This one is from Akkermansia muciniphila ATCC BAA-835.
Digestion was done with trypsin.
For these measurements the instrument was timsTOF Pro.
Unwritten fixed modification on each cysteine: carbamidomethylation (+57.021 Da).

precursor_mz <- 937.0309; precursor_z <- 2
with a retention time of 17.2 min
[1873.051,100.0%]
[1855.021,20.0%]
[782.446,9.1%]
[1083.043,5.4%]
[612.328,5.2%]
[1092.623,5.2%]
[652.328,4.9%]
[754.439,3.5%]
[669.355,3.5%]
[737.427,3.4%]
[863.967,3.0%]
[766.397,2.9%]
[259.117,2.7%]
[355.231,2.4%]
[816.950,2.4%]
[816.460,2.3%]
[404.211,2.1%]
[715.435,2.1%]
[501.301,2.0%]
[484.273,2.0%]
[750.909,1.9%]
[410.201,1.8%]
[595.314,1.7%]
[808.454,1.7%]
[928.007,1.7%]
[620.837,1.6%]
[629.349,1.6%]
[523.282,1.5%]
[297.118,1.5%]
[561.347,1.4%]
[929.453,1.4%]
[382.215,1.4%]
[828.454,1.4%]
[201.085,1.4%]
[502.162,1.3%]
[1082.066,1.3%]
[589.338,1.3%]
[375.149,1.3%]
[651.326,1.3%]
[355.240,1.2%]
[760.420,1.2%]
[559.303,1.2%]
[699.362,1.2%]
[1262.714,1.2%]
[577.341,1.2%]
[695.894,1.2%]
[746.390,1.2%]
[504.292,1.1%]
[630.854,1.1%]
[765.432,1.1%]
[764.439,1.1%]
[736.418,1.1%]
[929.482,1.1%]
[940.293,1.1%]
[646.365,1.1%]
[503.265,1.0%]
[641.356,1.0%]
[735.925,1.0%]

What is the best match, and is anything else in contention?
QLLEQGIPAHAVIVGEAK
Estimated probability: 99%

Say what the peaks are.
y4: 404.211
y7: 715.435
y16++: 816.460
b3: 355.231
b4: 484.273
b5: 612.328
b6: 669.355
b7: 782.446
b12++: 629.349
b16++: 828.454
b17++: 863.967
y15-H2O++: 750.909
b5-NH3: 595.314
b6-NH3: 652.328
b7-H2O: 764.439
b12-NH3++: 620.837
a6: 641.356
a7: 754.439
precursor-H2O++: 928.007
precursor: 1873.051

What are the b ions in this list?
b3, b4, b5, b6, b7, b12, b16 and b17.

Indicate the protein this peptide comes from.
Glycosyl transferase group 1 (Amuc_0442, B2UNG8), residues 216 to 233.